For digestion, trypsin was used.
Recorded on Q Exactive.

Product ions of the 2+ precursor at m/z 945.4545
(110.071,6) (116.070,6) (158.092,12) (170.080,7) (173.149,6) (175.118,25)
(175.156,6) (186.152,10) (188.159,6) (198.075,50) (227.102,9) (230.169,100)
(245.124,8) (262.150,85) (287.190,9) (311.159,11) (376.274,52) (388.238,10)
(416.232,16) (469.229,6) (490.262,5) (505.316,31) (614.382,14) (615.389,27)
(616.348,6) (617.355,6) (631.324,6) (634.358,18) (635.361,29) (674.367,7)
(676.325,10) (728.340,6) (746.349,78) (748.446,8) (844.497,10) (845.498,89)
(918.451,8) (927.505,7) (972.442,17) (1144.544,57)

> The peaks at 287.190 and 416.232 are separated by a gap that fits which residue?
A residue mass of 129.043, that of glutamate (E), matches the observed gap of 129.042.

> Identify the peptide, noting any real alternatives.
* (+229.16)-GEGGTDPELEGELDSR	0.99

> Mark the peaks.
{"intact tag": 230.169, "y(2)": 262.150, "b(6)": 746.349, "y(10)": 1144.544, "y(1)": 175.118, "b(8)": 972.442, "b(2)": 416.232, "y(1)-NH3": 158.092, "a(2)": 388.238, "y(6)": 676.325, "b(1)": 287.190, "int(PE)": 227.102, "y(8)": 918.451, "y(2)-NH3": 245.124, "b(6)-H2O": 728.340, "int(PELE)": 469.229, "b(5)": 631.324, "y(4)": 490.262}

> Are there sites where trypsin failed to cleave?
Zero missed sites.

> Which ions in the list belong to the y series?
y1, y2, y4, y6, y8 and y10.